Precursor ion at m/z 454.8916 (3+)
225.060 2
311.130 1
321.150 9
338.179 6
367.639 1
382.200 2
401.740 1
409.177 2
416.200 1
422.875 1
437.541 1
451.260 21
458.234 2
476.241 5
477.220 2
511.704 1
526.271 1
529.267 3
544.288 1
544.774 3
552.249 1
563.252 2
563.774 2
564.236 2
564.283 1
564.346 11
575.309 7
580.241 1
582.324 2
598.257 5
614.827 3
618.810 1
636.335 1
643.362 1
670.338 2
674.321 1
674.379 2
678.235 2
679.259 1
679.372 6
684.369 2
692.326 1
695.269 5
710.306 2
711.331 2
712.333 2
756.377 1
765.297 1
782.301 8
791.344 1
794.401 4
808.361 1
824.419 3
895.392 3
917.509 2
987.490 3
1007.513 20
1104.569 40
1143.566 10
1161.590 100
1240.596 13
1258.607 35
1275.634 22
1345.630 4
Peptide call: SNGPGRDDIIYR
Conf.: 99%
Could also be: none
Chemical formula: C57H91N19O20; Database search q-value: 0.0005; Peptide ends: one end was not made by the enzyme; Order not fixed by the main ion series: G5-R6, Y11-R12
Peaks accounted for:
m/z 1161.590: y10
m/z 1104.569: y9
m/z 1258.607: y11-NH3
m/z 1275.634: y11
m/z 451.260: y3
m/z 1007.513: y8
m/z 564.346: y4
m/z 321.150: y2-NH3
m/z 782.301: b8-NH3
m/z 679.372: y5
m/z 338.179: y2
m/z 794.401: y6
m/z 552.249: b6-NH3

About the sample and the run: Proteolysis was carried out with trypsin.